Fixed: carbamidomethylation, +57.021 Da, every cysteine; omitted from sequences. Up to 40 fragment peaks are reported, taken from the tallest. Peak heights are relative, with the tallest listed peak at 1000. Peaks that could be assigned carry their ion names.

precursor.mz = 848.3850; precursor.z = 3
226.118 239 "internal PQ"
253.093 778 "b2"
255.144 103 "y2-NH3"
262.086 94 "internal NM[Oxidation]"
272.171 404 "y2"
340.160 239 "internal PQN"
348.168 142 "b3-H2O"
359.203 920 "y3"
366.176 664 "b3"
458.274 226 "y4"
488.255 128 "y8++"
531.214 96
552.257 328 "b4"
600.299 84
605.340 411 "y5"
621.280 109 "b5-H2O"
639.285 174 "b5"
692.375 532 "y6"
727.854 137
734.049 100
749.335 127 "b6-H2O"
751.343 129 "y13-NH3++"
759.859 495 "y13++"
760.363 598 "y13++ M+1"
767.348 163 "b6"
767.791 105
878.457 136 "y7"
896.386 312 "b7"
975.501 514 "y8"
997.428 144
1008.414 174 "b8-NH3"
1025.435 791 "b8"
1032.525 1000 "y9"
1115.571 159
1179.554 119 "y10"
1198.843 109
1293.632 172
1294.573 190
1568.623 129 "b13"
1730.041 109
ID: DHIWSQEEPQNM[Oxidation]GPWSFVSPR
How sure: almost certain
Mods: oxidation on M12
Formula: C113H159N31O35S
Explained intensity: 88%
Cleavages seen: 16 of 20
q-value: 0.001
Organism: Homo sapiens
Neutral mass: 2542.133 Da
Order not fixed by the main ion series: D1-H2, P9-N11, P20-R21

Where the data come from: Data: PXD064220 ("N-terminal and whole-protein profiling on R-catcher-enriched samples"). Species of origin: Homo sapiens. The sample: material: cell line lysate, R-catcher-enriched proteins; treatment: R-catcher pull-down (N-terminal arginylation binder); extract: whole-protein tryptic digest, high-pH RPLC fractionated; fraction: high-pH fraction 12. Peptides were produced with trypsin as the protease. Precursors were fragmented using HCD; instrument: Q Exactive.